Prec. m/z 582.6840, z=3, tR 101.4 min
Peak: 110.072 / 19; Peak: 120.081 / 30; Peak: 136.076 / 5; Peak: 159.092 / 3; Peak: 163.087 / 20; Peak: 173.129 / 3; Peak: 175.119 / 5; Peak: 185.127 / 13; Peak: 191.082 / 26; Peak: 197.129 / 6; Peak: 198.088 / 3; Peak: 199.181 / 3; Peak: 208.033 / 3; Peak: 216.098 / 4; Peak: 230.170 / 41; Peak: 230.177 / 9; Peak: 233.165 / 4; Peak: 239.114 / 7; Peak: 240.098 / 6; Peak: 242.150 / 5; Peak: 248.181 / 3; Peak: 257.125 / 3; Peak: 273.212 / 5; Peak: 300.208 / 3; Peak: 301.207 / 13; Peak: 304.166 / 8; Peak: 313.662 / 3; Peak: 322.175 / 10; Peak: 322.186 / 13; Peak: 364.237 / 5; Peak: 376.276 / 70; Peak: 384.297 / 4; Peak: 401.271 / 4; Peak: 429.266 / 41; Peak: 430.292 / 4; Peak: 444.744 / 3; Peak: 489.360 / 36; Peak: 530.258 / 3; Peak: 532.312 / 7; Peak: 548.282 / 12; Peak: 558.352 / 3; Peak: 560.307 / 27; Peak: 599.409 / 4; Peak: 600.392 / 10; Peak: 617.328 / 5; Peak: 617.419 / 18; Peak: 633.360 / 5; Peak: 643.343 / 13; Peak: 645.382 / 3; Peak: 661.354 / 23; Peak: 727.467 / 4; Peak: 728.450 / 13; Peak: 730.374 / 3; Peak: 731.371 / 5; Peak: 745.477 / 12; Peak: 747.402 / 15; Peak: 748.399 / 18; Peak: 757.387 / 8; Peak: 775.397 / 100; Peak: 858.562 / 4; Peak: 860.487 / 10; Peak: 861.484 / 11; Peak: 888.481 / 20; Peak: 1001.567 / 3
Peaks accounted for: TN-H2O internal = 198.088 | TN internal = 216.098 | tag ion = 230.170 | LQ internal = 242.150 | QQ internal = 257.125 | a1+ = 273.212 | b1+ = 301.207 | y1+ = 376.276 | a2+ = 401.271 | b2+ = 429.266 | y2+ = 489.360 | a3+ = 532.312 | b3+ = 560.307 | y3-H2O+ = 599.409 | y3-NH3+ = 600.392 | y3+ = 617.419 | a4+ = 633.360 | b4-H2O+ = 643.343 | b4+ = 661.354 | y4-H2O+ = 727.467 | y4-NH3+ = 728.450 | y4+ = 745.477 | a5+ = 747.402 | b5-H2O+ = 757.387 | b5+ = 775.397 | y5+ = 858.562 | a6+ = 860.487 | a6+ isotope = 861.484 | b6+ = 888.481 | b7+ = 1001.567
Best match: [+229.1629]-AQMTNILQQIK[+229.1629]
How sure: very strong, 99%
Close rivals: none close
Mods: a TMT 6/10/11-plex tag on the N-terminus and a TMT 6/10/11-plex tag on K11 | Molecular formula: C71[13C]8H138N18[15N]2O21S | Calculated mass: 1745.0275 Da | Precursor error: +1.5 ppm | Share of listed intensity explained: 66% | Cleavages seen: 10 of 10 | Source protein: RING finger protein 214 (RNF214, Q8ND24) | Organism: Homo sapiens | Neutral mass: 1745.030 Da

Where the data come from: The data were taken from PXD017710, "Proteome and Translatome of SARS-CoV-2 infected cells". Origin (species): Homo sapiens. Sample details: run type: fraction series; material: cells; fraction: 7. Proteolytic enzyme: trypsin. Spectra were acquired by HCD fragmentation; the instrument was Q Exactive HF.